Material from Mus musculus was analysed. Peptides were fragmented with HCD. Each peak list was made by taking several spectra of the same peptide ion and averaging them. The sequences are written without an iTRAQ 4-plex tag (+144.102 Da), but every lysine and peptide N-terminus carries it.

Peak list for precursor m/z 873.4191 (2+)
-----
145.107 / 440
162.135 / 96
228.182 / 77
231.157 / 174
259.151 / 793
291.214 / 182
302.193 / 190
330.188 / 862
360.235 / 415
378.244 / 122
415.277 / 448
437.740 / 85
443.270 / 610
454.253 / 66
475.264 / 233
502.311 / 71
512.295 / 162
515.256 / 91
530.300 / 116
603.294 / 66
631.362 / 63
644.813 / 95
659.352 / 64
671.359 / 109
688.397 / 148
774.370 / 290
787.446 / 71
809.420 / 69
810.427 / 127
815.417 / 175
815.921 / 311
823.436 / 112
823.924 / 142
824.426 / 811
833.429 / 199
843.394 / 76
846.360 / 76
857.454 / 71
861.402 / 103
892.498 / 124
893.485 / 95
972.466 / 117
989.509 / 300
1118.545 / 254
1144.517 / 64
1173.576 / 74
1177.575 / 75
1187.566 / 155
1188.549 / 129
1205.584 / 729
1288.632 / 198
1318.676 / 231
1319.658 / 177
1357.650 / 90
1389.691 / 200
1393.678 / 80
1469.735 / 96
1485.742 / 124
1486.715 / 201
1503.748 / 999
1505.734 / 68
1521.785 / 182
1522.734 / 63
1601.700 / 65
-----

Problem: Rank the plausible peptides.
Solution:
1. NALSEDSVGRDS(ph)K - almost certain

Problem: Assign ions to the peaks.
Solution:
291.21 → y1
972.47 → y7
259.15 → b1
330.19 → b2
443.27 → b3
530.30 → b4
659.35 → b5
774.37 → b6
861.40 → b7
1173.58 → b10
1288.63 → b11
644.81 → b11++
360.24 → y2-H3PO4
475.26 → y3-H3PO4
631.36 → y4-H3PO4
787.45 → y6-H3PO4
437.74 → y7-H3PO4++
989.51 → y8-H3PO4
1118.55 → y9-H3PO4
1205.58 → y10-H3PO4
603.29 → y10-H3PO4++
1318.68 → y11-H3PO4
1389.69 → y12-H3PO4
512.30 → b4-H2O
843.39 → b7-H2O
1357.65 → b12-H3PO4
231.16 → a1
302.19 → a2
415.28 → a3
502.31 → a4
824.43 → precursor-H3PO4++
145.11 → tag ion
1319.66 → y11-H3PO4 isotope

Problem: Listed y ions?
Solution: y1 and y7.

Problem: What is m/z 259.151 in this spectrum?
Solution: The peak at m/z 259.151 belongs to b1, i.e. the first residue (N), charge 1+.

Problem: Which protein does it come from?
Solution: C5a anaphylatoxin chemotactic receptor 1 (C5ar1, P30993), residues 322 to 334.